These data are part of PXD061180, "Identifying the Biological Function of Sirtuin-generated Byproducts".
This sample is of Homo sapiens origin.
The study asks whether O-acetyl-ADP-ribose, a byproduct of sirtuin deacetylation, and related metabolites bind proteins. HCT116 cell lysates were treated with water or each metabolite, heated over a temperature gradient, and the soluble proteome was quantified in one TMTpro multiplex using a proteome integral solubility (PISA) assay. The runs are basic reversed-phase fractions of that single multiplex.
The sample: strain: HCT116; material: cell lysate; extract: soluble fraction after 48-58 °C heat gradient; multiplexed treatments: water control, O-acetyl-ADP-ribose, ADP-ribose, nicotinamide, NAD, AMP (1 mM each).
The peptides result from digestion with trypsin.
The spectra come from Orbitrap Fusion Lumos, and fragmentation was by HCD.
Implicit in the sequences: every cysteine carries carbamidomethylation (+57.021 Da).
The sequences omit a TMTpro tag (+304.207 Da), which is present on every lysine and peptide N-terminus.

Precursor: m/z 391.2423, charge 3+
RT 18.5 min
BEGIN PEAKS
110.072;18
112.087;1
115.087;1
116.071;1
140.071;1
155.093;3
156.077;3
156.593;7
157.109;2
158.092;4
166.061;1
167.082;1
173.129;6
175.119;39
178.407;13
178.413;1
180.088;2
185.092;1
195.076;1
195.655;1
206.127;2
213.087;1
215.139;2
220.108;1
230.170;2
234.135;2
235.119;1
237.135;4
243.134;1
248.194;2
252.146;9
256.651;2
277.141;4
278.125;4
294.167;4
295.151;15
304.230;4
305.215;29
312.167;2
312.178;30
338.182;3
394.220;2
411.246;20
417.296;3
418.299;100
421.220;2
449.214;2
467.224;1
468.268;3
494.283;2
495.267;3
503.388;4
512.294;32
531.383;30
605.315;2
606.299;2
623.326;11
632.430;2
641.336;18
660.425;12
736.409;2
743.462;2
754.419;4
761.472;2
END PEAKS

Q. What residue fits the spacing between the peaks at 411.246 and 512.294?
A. Difference 101.048, in line with threonine (T) (residue mass 101.048).

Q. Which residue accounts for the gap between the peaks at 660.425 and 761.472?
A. Between the peaks lies a gap of 101.047, matching threonine (T), for which the residue mass is 101.048.

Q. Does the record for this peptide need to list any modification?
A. No reportable modification.

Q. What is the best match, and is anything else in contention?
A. LLETVHR
Confidence: very strong

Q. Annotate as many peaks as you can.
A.
H immonium	110.07
R-NH3 immonium	112.09
y2^2	156.59
y1-H2O	157.11
y1-NH3	158.09
y1	175.12
y3^2	206.13
int. LE-CO	215.14
int. VH	237.14
int. LE	243.13
y6^3	252.15
y4^2	256.65
y2-H2O	294.17
y2-NH3	295.15
intact tag	305.22
y5-H2O^2	312.17
y2	312.18
int. TVH	338.18
y3-NH3	394.22
y3	411.25
b1	418.30
int. ETVH	467.22
y4-H2O	494.28
y4-NH3	495.27
a2	503.39
y4	512.29
b2	531.38
y5-H2O	623.33
a3	632.43
y5	641.34
b3	660.43
y6-H2O	736.41
b4-H2O	743.46
y6	754.42
b4	761.47